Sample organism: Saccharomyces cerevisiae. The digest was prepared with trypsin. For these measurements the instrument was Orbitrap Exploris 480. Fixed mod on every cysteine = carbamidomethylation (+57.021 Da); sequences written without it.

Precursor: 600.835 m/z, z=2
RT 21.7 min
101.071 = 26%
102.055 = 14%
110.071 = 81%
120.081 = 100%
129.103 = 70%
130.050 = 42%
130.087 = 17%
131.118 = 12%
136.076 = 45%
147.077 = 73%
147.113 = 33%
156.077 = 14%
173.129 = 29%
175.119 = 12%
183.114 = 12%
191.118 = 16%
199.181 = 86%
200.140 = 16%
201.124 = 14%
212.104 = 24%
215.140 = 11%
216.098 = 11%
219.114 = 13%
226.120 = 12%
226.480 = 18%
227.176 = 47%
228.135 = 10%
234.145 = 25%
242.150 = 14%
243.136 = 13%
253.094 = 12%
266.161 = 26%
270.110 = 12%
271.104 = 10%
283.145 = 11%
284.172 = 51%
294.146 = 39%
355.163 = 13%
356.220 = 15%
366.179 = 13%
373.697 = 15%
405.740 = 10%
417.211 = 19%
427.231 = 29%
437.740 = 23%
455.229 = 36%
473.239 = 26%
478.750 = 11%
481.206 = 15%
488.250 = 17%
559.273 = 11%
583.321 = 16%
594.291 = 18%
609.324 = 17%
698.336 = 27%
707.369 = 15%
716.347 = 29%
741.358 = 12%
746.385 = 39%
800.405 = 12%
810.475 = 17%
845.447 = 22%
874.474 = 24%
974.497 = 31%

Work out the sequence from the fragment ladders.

Since the precursor at m/z 600.835 has charge 2+, its neutral mass is 1199.655 Da.

y ladder, read from the C-terminal end, beginning with water plus a proton (19.018):
y1 147.113: +128.095 = K
y2 234.145: +87.032 = S
y(n) 609.324: +375.179 = residues not identified by this step
y(n) 746.385: +137.061 = H
y(n) 845.447: +99.062 = V
y(n) 974.497: +129.050 = E
Intact peptide (MH+) less the final y ion: 226.17 = perhaps L/I + L/I

Series: b; read from: N-terminus; start: a proton (1.007):
b2 227.176: +226.169 = perhaps L/I + L/I
b3 356.220: +129.044 = E
b(n) 707.369: +351.149 = residues not identified by this step

Joining the ladders at b 707.369 and y 609.324: 115.02 = D
Joining the ladders at b 707.369 and y 234.145: 260.16 = possibly F + L/I (order not shown)

Together the steps give [226.169 Da]EVHD[260.16 Da]SK, with each open stretch written as its mass.

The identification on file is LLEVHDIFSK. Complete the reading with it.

- LL: calculated 226.168, observed 226.169
- IF: calculated 260.152, observed 260.16
Calculated mass 1199.655 Da; observed 1199.655 Da.

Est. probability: 0.99
Ions assigned:
E immonium	102.055
H immonium	110.071
F immonium	120.081
y1-H2O	129.103
y1-NH3	130.087
y1	147.113
a2	199.181
b2	227.176
y2	234.145
b3	356.220
int. EVH	366.179
y6++	373.697
y8-H2O++	478.750
int. EVHD	481.206
y5	609.324
b6	707.369
y6	746.385
y7	845.447
y8	974.497